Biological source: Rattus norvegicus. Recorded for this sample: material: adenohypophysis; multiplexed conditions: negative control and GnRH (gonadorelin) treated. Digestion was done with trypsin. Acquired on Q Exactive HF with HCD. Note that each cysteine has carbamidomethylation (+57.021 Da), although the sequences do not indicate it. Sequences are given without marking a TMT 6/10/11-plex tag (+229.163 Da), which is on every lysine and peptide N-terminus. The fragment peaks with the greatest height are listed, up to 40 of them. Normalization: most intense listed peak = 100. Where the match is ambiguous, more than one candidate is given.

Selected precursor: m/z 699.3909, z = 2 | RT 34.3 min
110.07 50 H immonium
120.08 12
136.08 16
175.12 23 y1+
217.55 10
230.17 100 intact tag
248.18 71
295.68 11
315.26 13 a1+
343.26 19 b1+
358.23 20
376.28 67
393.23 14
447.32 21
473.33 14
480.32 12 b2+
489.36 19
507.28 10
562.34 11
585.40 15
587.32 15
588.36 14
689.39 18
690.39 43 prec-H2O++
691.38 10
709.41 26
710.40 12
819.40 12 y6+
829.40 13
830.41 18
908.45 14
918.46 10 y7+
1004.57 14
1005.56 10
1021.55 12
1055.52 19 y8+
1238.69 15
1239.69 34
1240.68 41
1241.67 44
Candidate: LHVLCQGWR
Posterior probability: 98%
Not ruled out: none found
Molecular formula: C60[13C]4H101N18[15N]O14S | Calculated mass: 1396.7601 Da | Error: +5.1 ppm | Bond coverage: 4 of 8 | Order taken from the database: L4-W8